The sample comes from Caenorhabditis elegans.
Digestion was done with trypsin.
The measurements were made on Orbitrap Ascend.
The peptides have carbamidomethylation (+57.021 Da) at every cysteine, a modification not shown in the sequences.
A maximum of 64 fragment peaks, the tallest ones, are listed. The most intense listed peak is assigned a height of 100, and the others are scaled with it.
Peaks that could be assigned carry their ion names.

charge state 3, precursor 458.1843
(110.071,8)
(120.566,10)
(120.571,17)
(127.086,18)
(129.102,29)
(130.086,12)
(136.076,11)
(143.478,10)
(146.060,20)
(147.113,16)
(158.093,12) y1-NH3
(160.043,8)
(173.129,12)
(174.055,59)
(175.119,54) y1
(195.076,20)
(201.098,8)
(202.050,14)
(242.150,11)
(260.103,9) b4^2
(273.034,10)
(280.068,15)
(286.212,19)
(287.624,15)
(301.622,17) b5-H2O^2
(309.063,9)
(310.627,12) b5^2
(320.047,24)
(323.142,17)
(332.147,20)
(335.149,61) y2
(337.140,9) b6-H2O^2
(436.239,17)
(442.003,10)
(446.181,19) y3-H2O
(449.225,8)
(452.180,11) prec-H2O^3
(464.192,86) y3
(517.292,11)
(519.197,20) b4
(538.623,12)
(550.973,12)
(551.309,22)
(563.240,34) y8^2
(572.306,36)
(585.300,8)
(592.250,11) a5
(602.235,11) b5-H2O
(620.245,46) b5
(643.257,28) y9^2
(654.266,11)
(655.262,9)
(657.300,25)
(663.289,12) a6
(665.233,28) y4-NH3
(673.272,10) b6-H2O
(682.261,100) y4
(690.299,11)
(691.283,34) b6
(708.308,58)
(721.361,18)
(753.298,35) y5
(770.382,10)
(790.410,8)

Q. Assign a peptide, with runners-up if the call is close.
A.
1) SCRDTAW[+31.9898]ECR, strong

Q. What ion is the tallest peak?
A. The signal at m/z 682.261 is annotated y4: the last 4 residues (WECR), charge 1+.